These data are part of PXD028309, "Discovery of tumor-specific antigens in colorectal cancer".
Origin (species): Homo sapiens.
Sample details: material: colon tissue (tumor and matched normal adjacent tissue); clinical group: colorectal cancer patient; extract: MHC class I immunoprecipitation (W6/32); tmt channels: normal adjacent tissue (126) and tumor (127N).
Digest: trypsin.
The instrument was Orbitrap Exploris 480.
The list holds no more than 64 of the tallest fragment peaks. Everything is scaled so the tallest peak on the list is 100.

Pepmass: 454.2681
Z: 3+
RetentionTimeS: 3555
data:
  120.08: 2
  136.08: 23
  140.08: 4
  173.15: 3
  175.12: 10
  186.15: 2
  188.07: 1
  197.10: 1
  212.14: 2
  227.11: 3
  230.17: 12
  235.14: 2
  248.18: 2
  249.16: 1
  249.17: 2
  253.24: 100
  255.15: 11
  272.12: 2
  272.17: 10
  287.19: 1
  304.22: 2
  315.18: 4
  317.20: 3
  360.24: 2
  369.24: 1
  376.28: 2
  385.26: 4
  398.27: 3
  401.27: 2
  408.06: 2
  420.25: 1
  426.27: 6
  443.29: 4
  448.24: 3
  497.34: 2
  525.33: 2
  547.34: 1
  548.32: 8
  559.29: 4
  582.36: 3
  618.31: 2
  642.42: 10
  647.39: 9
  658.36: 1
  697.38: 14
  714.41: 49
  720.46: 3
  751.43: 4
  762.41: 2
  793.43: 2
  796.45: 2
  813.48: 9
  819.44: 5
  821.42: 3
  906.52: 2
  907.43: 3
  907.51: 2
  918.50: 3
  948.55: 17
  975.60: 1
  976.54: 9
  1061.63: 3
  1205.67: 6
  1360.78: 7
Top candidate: [+229.1629]-GRVGDVYIPR
Assignment confidence: 0.99
Other candidates: none found
Mods: a TMT 6/10/11-plex tag on the N-terminus
Calculated mass: 1359.7826 Da
Precursor error: -0.1 ppm
Intensity explained: 53%
Cleavages seen: 9 of 9
Explained peaks: {"b5": 714.41, "Imm-Y": 136.08, "a7": 948.55, "b5-NH3": 697.38, "whole tag": 230.17, "y2-NH3": 255.15, "y1": 175.12, "y2": 272.17, "y5": 647.39, "b7": 976.54, "b6": 813.48, "y4": 548.32, "p": 1360.78, "b2-NH3": 426.27, "y7": 819.44, "y3": 385.26, "b2": 443.29, "y8": 918.50, "b4-NH3": 582.36, "b6-NH3": 796.45, "b3-NH3": 525.33, "y6": 762.41, "internal VGD": 272.12, "b1": 287.19}